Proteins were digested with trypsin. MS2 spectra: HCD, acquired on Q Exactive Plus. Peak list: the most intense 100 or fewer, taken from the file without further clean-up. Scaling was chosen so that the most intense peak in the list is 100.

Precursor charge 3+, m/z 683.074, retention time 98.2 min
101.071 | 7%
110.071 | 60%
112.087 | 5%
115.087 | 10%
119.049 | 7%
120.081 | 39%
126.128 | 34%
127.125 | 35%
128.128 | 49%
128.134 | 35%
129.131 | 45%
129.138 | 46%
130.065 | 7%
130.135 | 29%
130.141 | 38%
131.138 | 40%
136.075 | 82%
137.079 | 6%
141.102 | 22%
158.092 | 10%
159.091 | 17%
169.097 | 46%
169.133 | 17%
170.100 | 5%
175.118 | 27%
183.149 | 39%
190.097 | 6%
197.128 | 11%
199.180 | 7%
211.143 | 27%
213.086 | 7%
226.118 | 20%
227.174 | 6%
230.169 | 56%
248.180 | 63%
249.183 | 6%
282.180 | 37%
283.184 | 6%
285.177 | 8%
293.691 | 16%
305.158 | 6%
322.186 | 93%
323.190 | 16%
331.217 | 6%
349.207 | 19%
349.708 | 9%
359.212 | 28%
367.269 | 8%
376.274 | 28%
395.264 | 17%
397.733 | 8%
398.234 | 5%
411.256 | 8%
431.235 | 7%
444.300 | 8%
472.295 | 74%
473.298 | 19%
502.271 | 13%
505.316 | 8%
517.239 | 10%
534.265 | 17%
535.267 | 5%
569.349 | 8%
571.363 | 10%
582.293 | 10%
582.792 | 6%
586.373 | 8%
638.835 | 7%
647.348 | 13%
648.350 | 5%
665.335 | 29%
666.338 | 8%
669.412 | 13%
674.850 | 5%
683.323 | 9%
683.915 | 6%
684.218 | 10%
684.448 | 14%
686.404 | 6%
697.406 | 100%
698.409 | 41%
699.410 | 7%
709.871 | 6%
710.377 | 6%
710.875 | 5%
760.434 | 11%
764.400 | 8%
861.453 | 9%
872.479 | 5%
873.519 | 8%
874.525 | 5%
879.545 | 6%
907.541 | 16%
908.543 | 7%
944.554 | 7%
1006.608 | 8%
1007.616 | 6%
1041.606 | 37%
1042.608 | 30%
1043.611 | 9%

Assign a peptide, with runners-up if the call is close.
[TMT6plex]-ELPQPLVPALLLPDFR - 99%

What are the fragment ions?
Q immonium 101.07, R-NH3 immonium 112.09, F immonium 120.08, tag reporter 126.13, tag reporter 127.13, tag reporter 128.13, tag reporter 128.13, tag reporter 129.13, tag reporter 129.14, tag reporter 130.14, tag reporter 130.14, tag reporter 131.14, y1-NH3 158.09, y1 175.12, intact tag 230.17, int PAL 282.18, int PAL 13C 283.18, y2-NH3 305.16, y2 322.19, y2 13C 323.19, a1 331.22, b1 359.21, int PALL 395.26, a2 444.30, b2 472.30, b2 13C 473.30, y4-NH3 517.24, y4 534.27, y4 13C 535.27, b3 569.35, y5 647.35, y5 13C 648.35, a4 669.41, b4 697.41, b4 13C 698.41, b4 13C2 699.41, y6 760.43, y7 873.52, y7 13C 874.53, a6 879.55, b6 907.54, b6 13C 908.54, y8 944.55, b7 1006.61, b7 13C 1007.62, y9 1041.61, y9 13C 1042.61, y9 13C2 1043.61